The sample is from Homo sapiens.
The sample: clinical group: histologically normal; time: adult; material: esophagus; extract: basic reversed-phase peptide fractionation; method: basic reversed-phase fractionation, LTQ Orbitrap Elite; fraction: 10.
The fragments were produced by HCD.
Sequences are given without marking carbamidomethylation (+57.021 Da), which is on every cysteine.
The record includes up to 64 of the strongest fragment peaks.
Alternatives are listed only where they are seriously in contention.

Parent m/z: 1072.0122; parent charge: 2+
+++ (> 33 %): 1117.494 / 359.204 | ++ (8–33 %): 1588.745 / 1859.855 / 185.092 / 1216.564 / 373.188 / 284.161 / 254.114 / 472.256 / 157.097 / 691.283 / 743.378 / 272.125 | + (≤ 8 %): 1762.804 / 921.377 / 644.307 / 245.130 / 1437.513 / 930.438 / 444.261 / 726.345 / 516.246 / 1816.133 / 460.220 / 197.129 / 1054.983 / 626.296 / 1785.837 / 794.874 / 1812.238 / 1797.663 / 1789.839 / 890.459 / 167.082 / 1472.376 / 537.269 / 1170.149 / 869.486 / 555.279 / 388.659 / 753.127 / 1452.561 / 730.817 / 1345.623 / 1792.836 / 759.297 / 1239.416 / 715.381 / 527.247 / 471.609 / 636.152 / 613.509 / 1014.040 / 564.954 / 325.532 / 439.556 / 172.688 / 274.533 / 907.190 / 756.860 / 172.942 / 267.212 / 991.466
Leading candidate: SPVPSSPFQVPVTEGCDPSR
Confidence: 90%
Modifications: only the fixed ones
Formula: C92H143N25O32S
Calculated mass: 2142.0052 Da
Mass error: +2.2 ppm
Matched intensity: 74%
Protein: Filamin-A (FLNA, P21333)
Residues: 1338-1357
Species: Homo sapiens
Assigned peaks:
  157.097 a2
  167.082 b2-H2O
  185.092 b2
  197.129 int(PV)
  245.130 int(PF)
  254.114 int(PSS-H2O)
  272.125 int(PSS)
  284.161 b3
  359.204 y3
  373.188 int(PFQ)
  460.220 int(SPFQ)
  472.256 int(PFQV)
  516.246 int(PSSPF)
  537.269 b6-H2O
  555.279 b6
  644.307 int(PSSPFQ)
  691.283 y6
  794.874 y14²⁺
  921.377 y8
  930.438 y17²⁺
  1117.494 y10
  1216.564 y11
  1588.745 y14
  1762.804 y16
  1859.855 y17